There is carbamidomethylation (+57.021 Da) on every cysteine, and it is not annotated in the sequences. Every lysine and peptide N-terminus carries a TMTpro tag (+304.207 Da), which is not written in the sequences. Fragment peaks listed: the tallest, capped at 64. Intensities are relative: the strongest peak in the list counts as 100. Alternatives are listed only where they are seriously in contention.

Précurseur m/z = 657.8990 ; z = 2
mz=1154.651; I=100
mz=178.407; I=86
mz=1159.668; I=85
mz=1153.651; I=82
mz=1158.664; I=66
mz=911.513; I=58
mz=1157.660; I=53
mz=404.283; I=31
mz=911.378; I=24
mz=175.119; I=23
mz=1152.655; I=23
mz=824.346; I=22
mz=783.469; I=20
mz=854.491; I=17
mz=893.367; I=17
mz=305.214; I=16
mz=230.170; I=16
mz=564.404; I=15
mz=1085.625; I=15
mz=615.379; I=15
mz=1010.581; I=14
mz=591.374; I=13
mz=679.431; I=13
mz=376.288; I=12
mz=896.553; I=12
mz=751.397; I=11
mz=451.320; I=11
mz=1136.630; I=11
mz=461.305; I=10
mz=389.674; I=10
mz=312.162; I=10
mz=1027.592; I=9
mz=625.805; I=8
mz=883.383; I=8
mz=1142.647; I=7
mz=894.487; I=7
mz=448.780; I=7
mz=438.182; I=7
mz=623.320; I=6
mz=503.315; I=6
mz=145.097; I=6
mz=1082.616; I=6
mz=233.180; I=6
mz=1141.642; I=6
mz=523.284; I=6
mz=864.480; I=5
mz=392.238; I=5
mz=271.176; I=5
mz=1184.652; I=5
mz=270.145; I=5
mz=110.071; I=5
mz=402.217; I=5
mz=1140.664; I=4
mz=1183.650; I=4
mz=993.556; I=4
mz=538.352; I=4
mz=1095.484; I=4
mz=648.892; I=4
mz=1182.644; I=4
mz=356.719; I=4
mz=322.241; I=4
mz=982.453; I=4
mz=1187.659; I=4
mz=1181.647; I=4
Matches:
  VGPGPALMLR: high
PTMs: only the fixed ones; Calculated monoisotopic mass: 1313.7814 Da; Bonds covered: 7 of 9; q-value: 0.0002; Protein match: Phosphoribosylformylglycinamidine synthase (PFAS, O15067); Location: 1211-1220; Measured neutral mass: 1313.783 Da; Order not fixed by the main ion series: P3-G4, P5-A6
Fragment assignments:
mz=1154.651; I=100; assignment=?
mz=178.407; I=86; assignment=?
mz=1159.668; I=85; assignment=?
mz=1153.651; I=82; assignment=?
mz=1158.664; I=66; assignment=?
mz=911.513; I=58; assignment=y9
mz=1157.660; I=53; assignment=?
mz=404.283; I=31; assignment=b1
mz=911.378; I=24; assignment=?
mz=175.119; I=23; assignment=y1
mz=1152.655; I=23; assignment=?
mz=824.346; I=22; assignment=?
mz=783.469; I=20; assignment=b6
mz=854.491; I=17; assignment=y8
mz=893.367; I=17; assignment=?
mz=305.214; I=16; assignment=tag ion
mz=230.170; I=16; assignment=?
mz=564.404; I=15; assignment=?
mz=1085.625; I=15; assignment=?
mz=615.379; I=15; assignment=b4
mz=1010.581; I=14; assignment=?
mz=591.374; I=13; assignment=?
mz=679.431; I=13; assignment=?
mz=376.288; I=12; assignment=a1
mz=896.553; I=12; assignment=b7
mz=751.397; I=11; assignment=?
mz=451.320; I=11; assignment=?
mz=1136.630; I=11; assignment=?
mz=461.305; I=10; assignment=b2
mz=389.674; I=10; assignment=?
mz=312.162; I=10; assignment=?
mz=1027.592; I=9; assignment=b8
mz=625.805; I=8; assignment=?
mz=883.383; I=8; assignment=?
mz=1142.647; I=7; assignment=?
mz=894.487; I=7; assignment=y9-NH3
mz=448.780; I=7; assignment=?
mz=438.182; I=7; assignment=?
mz=623.320; I=6; assignment=?
mz=503.315; I=6; assignment=?
mz=145.097; I=6; assignment=?
mz=1082.616; I=6; assignment=?
mz=233.180; I=6; assignment=?
mz=1141.642; I=6; assignment=?
mz=523.284; I=6; assignment=?
mz=864.480; I=5; assignment=?
mz=392.238; I=5; assignment=?
mz=271.176; I=5; assignment=y2-NH3
mz=1184.652; I=5; assignment=?
mz=270.145; I=5; assignment=?
mz=110.071; I=5; assignment=?
mz=402.217; I=5; assignment=y3-NH3
mz=1140.664; I=4; assignment=?
mz=1183.650; I=4; assignment=?
mz=993.556; I=4; assignment=?
mz=538.352; I=4; assignment=?
mz=1095.484; I=4; assignment=?
mz=648.892; I=4; assignment=precursor-H2O++
mz=1182.644; I=4; assignment=?
mz=356.719; I=4; assignment=?
mz=322.241; I=4; assignment=?
mz=982.453; I=4; assignment=?
mz=1187.659; I=4; assignment=?
mz=1181.647; I=4; assignment=?

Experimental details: Source organism: Homo sapiens. enzyme=trypsin. The fragmentation method was HCD, and the measurements were made on Orbitrap Fusion Lumos.